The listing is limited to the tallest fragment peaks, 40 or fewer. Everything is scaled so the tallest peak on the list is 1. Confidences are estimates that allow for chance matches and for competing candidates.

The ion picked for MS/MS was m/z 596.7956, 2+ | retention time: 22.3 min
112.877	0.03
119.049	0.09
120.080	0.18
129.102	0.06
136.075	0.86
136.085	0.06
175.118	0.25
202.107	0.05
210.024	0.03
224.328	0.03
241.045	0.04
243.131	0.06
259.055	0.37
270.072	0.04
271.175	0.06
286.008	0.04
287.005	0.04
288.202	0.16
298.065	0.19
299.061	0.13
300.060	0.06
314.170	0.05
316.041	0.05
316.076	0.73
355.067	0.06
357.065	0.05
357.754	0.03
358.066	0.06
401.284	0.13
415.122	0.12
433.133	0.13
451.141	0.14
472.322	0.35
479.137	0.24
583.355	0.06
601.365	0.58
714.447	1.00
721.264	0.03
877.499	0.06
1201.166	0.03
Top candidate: [Formyl]-DDGYLEAILR [85%]
Theoretical neutral mass: 1191.5772 Da
Mass error: -0.4 ppm
Share of listed intensity explained: 79%
Bond coverage: 8 of 9
Precursor neutral mass: 1191.577 Da
Order not shown by the fragments: D1-D2
Peak assignments:
112.877	0.03 <?>
119.049	0.09 <?>
120.080	0.18 <?>
129.102	0.06 <?>
136.075	0.86 <Imm-Y>
136.085	0.06 <?>
175.118	0.25 <y_1>
202.107	0.05 <?>
210.024	0.03 <?>
224.328	0.03 <?>
241.045	0.04 <b_2-H2O>
243.131	0.06 <int LE>
259.055	0.37 <b_2>
270.072	0.04 <?>
271.175	0.06 <y_2-NH3>
286.008	0.04 <?>
287.005	0.04 <?>
288.202	0.16 <y_2>
298.065	0.19 <b_3-H2O>
299.061	0.13 <?>
300.060	0.06 <?>
314.170	0.05 <int LEA>
316.041	0.05 <?>
316.076	0.73 <b_3>
355.067	0.06 <?>
357.065	0.05 <?>
357.754	0.03 <?>
358.066	0.06 <?>
401.284	0.13 <y_3>
415.122	0.12 <?>
433.133	0.13 <?>
451.141	0.14 <a_4>
472.322	0.35 <y_4>
479.137	0.24 <b_4>
583.355	0.06 <y_5-H2O>
601.365	0.58 <y_5>
714.447	1.00 <y_6>
721.264	0.03 <b_6>
877.499	0.06 <y_7>
1201.166	0.03 <?>

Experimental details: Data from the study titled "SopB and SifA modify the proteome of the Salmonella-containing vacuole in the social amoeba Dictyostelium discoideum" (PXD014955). The study covers Dictyostelium discoideum and Salmonella enterica subsp. enterica serovar Typhimurium str. 14028S. Sample conditions: fraction: gel slice 6. The peptides come from proteins digested with trypsin. Mass spectrometer: Q Exactive. Fragmentation method: HCD.